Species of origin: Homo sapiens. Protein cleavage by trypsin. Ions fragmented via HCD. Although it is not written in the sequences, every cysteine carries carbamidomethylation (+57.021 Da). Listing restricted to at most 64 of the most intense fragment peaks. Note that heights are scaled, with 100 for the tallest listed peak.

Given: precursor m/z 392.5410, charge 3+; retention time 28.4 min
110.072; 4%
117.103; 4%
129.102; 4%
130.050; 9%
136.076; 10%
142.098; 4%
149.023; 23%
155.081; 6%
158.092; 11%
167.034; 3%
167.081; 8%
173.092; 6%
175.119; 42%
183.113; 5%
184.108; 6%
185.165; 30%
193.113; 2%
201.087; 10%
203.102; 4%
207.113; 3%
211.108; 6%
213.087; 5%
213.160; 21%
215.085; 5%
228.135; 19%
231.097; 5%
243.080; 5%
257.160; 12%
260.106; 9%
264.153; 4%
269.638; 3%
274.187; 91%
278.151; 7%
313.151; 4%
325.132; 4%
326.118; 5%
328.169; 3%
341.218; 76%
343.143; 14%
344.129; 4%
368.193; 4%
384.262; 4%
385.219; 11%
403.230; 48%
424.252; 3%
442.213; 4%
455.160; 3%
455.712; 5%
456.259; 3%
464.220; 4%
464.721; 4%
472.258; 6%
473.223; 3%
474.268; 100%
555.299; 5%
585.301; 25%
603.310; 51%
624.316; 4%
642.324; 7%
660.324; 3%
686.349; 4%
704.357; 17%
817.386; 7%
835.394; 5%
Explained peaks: {"158.09": "y1-NH3", "173.09": "int EA-CO", "175.12": "y1", "185.17": "a2", "193.11": "y3-H2O²⁺", "201.09": "int EA", "203.10": "int TE-CO", "213.09": "int TE-H2O", "213.16": "b2", "228.14": "int VQ", "231.10": "int TE", "257.16": "y2-NH3", "260.11": "int QM", "274.19": "y2", "341.22": "b3", "385.22": "y3-H2O", "403.23": "y3", "456.26": "y4-H2O", "472.26": "b4", "473.22": "y8-H2O²⁺", "474.27": "y4", "555.30": "b5-H2O", "585.30": "y5-H2O", "603.31": "y5", "686.35": "y6-H2O", "704.36": "y6", "817.39": "y7-H2O", "835.39": "y7"}
Top candidate: IVQMTEAEVR (prob. 99%)
Modifications: none
Chemical formula: C49H86N14O17S
Error: -0.4 ppm
Explained intensity: 76%
Bond coverage: 8 of 9
From protein: Serine/threonine-protein phosphatase PP1-beta catalytic subunit (PPP1CB, P62140)
Organism: Homo sapiens
Measured neutral mass: 1174.601 Da
Residues whose order the peaks leave open: I1-V2